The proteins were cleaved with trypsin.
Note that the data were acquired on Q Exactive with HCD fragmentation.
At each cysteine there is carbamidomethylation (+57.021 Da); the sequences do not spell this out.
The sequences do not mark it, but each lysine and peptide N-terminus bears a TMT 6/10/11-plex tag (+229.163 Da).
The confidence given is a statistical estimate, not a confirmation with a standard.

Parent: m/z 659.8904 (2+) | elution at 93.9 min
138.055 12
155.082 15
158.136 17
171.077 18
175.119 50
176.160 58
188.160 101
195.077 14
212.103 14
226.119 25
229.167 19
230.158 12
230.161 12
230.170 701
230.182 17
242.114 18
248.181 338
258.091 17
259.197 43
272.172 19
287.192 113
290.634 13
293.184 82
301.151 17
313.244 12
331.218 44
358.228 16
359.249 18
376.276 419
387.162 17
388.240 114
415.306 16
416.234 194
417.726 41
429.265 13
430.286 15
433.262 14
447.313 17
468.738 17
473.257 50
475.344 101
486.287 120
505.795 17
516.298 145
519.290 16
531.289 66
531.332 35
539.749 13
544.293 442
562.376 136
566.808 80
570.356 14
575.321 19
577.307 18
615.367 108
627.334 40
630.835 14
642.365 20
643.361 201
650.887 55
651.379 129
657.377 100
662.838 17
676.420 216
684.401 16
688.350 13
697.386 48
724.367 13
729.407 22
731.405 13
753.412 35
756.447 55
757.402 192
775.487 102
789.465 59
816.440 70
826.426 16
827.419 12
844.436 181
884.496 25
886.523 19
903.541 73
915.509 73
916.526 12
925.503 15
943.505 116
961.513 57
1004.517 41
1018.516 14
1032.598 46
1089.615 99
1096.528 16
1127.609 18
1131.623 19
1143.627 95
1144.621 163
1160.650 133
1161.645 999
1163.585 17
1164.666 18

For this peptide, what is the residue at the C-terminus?
Lysine [K].

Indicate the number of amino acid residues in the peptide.
It has 8 residues.

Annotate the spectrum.
376.276 = y1 +K | 475.344 = y2 +V | 562.376 = y3 +S | 676.420 = y4 +N | 775.487 = y5 +V | 903.541 = y6 +Q | 287.192 = b1 +G | 416.234 = b2 +E | 544.293 = b3 +Q | 643.361 = b4 +V | 757.402 = b5 +N | 844.436 = b6 +S | 943.505 = b7 +V | 359.249 = y1-NH3 | 886.523 = y6-NH3 | 826.426 = b6-H2O | 259.197 = a1 | 516.298 = a3 | 615.367 = a4 | 729.407 = a5 | 816.440 = a6 | 915.509 = a7 | 650.887 = precursor-H2O++ | 651.379 = precursor-NH3++ | 301.151 = VNS internal | 230.170 = intact tag

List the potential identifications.
GEQVNSVK (secure)

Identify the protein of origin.
Unconventional myosin-Ia (MYO1A, Q9UBC5), residues 125 to 132.

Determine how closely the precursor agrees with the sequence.
Compared with the calculated m/z (659.8902), the error amounts to +0.3 ppm.